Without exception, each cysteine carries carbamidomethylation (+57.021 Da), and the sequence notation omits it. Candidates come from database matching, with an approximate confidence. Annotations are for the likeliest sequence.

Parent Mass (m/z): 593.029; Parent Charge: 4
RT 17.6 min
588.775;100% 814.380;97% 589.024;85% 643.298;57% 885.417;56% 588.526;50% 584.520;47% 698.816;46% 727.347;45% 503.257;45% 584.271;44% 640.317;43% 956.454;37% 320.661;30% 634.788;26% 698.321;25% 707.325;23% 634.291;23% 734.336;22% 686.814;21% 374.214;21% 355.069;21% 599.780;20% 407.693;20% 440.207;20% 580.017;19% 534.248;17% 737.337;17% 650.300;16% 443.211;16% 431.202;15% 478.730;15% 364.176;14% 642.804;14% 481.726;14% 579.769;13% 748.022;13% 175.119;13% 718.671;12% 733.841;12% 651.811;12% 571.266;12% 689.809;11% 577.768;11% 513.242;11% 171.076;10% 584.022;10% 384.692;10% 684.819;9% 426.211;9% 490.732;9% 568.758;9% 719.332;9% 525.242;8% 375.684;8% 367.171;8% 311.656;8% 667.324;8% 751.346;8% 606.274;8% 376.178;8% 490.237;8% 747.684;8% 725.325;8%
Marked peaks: 175.119 y1 | 311.656 y5-H2O++ | 320.661 y5++ | 364.176 y6++ | 367.171 int HTQ | 374.214 y3 | 375.684 b7-H2O++ | 376.178 b7-NH3++ | 384.692 b7++ | 407.693 y7++ | 440.207 b8-NH3++ | 443.211 y8++ | 478.730 y9++ | 490.237 b9-H2O++ | 490.732 b9-NH3++ | 503.257 y4 | 513.242 b5-NH3 | 534.248 b10-NH3++ | 571.266 y11++ | 577.768 b11-NH3++ | 588.526 precursor-H2O++++ | 588.775 precursor-NH3++++ | 589.024 precursor-NH3++++ iso1 | 599.780 y12++ | 606.274 b12-NH3++ | 634.291 b13-H2O++ | 634.788 b13-NH3++ | 640.317 y5 | 643.298 b13++ | 650.300 b6-NH3 | 667.324 b6 | 686.814 y14++ | 698.321 b14-H2O++ | 698.816 b14-NH3++ | 707.325 b14++ | 718.671 y21+++ | 727.347 y6 | 733.841 b15-H2O++ | 734.336 b15-NH3++ | 737.337 y15++ | 747.684 y22+++ | 748.022 y22+++ iso1 | 751.346 b7-NH3 | 814.380 y7 | 885.417 y8 | 956.454 y9
Leading candidate: QSGTRHTQTSSGGQAASSHEQAR
Estimated confidence: 99%
Lower-ranked matches: none close
Chemical formula: C91H149N37O38
Theoretical neutral mass: 2368.0864 Da
Bonds covered: 17 of 22
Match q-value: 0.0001
From protein: Filaggrin (FLG, P20930)
Species: Homo sapiens
Measured neutral mass: 2368.087 Da
Order not shown by the fragments: G3-H6, Q21-A22

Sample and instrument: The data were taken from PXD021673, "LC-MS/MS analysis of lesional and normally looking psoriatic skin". Derived from Homo sapiens. Label-free proteomics of skin biopsies comparing lesional and normally looking (uninvolved) skin of plaque psoriasis patients with skin of healthy volunteers. Each patient gave a paired lesional and uninvolved biopsy; volunteers gave one biopsy each (5 per group). Differentially expressed proteins were examined for metabolic changes and estrogen-responsive proteins. The peptides come from proteins digested with trypsin. These are HCD spectra acquired on Q Exactive.